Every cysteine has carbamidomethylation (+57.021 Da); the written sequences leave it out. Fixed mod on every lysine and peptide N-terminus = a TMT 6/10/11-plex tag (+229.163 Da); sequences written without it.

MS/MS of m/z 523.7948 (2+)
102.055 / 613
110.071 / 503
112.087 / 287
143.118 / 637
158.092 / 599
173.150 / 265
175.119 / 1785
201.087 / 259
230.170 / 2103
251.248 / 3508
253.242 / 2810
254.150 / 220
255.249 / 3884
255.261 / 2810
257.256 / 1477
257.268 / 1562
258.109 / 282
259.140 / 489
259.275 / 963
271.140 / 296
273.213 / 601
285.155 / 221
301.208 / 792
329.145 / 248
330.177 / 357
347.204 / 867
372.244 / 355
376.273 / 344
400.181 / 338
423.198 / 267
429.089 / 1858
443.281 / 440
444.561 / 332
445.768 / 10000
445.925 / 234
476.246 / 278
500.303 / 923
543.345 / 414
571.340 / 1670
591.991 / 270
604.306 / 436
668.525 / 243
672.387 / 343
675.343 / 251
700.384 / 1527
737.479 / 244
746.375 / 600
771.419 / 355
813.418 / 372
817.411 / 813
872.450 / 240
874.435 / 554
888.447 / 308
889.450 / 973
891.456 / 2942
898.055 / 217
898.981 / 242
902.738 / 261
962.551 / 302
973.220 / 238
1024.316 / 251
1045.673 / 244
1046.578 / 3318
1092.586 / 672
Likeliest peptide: AAAGAEATR
Estimated confidence: secure
Calculated monoisotopic mass: 1045.5719 Da; Mass error: +3.0 ppm; Protein's organism: Cyprinodon variegatus; Precursor neutral mass: 1045.575 Da
Assigned peaks: 102.055 = imm. E; 112.087 = imm. R-NH3; 158.092 = y1-NH3; 175.119 = y1; 230.170 = cleaved tag; 259.140 = y2-NH3; 273.213 = a1; 301.208 = b1; 330.177 = y3-NH3; 347.204 = y3; 372.244 = b2; 443.281 = b3; 476.246 = y4; 500.303 = b4; 543.345 = a5; 571.340 = b5; 604.306 = y6; 672.387 = a6; 675.343 = y7; 700.384 = b6; 746.375 = y8; 771.419 = b7; 1046.578 = precursor

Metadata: Origin (species): Cyprinodon variegatus. Sample conditions: run type: fraction series; material: liver; sex: male; TMT mix: 5 ethinyl estradiol 100 ng/L pools and 5 solvent control (DMSO) pools; time: 7 days exposure. Proteolysis: trypsin. The mass spectrometer was LTQ Orbitrap Elite.